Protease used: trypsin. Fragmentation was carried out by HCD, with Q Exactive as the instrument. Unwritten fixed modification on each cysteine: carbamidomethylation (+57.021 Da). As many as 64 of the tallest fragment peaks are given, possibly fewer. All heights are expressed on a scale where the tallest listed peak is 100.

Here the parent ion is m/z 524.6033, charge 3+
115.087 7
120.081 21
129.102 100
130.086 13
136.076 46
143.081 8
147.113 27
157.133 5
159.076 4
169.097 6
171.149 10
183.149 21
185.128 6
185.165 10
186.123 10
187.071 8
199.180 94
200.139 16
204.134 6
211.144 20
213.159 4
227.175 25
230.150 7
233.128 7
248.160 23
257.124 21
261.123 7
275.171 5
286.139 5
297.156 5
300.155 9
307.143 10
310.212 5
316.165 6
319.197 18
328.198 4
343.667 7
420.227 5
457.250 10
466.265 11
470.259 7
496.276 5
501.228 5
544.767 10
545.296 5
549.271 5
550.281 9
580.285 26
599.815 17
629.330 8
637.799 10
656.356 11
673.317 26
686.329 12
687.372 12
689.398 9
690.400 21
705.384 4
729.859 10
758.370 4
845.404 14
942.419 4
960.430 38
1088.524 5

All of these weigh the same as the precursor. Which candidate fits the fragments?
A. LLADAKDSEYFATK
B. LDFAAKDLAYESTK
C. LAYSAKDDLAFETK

A - LLADAKDSEYFATK. Count of matched b and y ions: 15 for A, 3 for B and 4 for C.

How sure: 0.99
Matched peaks:
imm. F 120.081
y1-H2O+ 129.102
y1-NH3+ 130.086
imm. Y 136.076
y1+ 147.113
internal LA-CO 157.133
internal AD-CO 159.076
internal LA 185.128
internal AD 187.071
a2+ 199.180
internal AK 200.139
b2+ 227.175
y2-H2O+ 230.150
y2+ 248.160
internal LAD 300.155
y3+ 319.197
y4+ 466.265
y9++ 544.767
y10++ 580.285
y5+ 629.330
y11++ 637.799
y12++ 673.317
y13++ 729.859
y6+ 758.370
y7+ 845.404
y8-H2O+ 942.419
y8+ 960.430
y9+ 1088.524